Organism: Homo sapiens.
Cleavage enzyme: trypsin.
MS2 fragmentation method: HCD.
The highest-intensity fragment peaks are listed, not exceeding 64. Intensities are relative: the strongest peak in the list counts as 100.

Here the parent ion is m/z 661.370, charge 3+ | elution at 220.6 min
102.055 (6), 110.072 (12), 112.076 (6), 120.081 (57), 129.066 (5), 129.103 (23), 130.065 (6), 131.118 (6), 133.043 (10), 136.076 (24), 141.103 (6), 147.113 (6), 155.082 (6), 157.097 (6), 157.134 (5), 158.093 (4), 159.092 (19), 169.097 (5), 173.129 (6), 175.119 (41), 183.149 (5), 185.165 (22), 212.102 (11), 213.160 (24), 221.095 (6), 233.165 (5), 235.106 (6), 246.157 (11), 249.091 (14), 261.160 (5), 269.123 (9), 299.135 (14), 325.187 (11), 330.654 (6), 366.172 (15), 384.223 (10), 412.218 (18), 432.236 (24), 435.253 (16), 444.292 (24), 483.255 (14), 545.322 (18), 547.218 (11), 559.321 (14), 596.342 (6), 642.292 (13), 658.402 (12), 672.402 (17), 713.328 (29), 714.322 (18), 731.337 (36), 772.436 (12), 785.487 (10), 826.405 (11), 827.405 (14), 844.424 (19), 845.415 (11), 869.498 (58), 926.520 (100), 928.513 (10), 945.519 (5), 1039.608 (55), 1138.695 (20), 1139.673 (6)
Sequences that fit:
#1 M(+15.99)TPSNIAIVLGPNLLWAR: 99%
Cleavages seen: 13 of 17 | Precursor neutral mass: 1981.088 Da | Residues the ladder does not order: M1-T2, P3-N5, I6-A7
Explained peaks: y1 at 175.119; y2 at 246.157; y3 at 432.236; y4 at 545.322; y5 at 658.402; y6 at 772.436; y7 at 869.498; y7 2+ at 435.253; y8 at 926.520; y9 at 1039.608; b2 at 249.091; b5 at 547.218; b7 at 731.337; b8 at 844.424; y1-NH3 at 158.093; b6-H2O at 642.292; b7-H2O at 713.328; b7-NH3 at 714.322; b8-H2O at 826.405; b8-NH3 at 827.405; a2 at 221.095; int(GP) at 155.082; int(IV-CO) at 185.165; int(PN) at 212.102; int(IV) at 213.160; int(GPN) at 269.123; int(PSN) at 299.135; int(PNL) at 325.187; int(PSNI) at 412.218; int(PSNIA) at 483.255; int(PSNIAI) at 596.342; immonium W at 159.092